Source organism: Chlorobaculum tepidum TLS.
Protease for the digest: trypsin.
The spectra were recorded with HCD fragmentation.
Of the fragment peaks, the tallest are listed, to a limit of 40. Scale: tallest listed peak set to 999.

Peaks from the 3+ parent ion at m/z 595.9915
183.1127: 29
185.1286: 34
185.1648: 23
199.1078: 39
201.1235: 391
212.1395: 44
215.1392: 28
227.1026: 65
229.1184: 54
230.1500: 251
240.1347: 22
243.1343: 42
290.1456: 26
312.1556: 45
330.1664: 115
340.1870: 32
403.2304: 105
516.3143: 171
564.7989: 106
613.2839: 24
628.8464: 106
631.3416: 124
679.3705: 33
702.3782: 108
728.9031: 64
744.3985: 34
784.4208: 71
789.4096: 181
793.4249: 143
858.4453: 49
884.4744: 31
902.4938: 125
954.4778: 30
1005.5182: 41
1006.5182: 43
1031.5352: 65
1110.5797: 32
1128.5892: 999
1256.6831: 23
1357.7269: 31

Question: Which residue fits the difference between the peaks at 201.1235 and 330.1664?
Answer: The distance between the peaks is 129.0429, which fits the residue mass of glutamate (E), 129.0426.

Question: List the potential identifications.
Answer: SLEVTKPELSADILDR
Certainty: 0.99

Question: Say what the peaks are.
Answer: b2-H2O (183.1127), internal PE-CO (199.1078), b2 (201.1235), internal TK-H2O (212.1395), internal LE-CO (215.1392), internal PE (227.1026), internal EV (229.1184), internal TK (230.1500), internal LE (243.1343), y2 (290.1456), b3-H2O (312.1556), b3 (330.1664), internal PEL (340.1870), y3 (403.2304), y4 (516.3143), y10++ (564.7989), internal PELSAD (613.2839), y11++ (628.8464), y5 (631.3416), y12++ (679.3705), y6 (702.3782), y13++ (728.9031), y14-H2O++ (784.4208), y7 (789.4096), y14++ (793.4249), b8 (884.4744), y8 (902.4938), y9 (1031.5352), y10-H2O (1110.5797), y10 (1128.5892), y11 (1256.6831), y12 (1357.7269)

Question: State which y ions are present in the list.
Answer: y2, y3, y4, y5, y6, y7, y8, y9, y10, y11, y12, y13 and y14.

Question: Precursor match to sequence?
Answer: Calculated m/z 595.9913 implies an error of +0.4 ppm.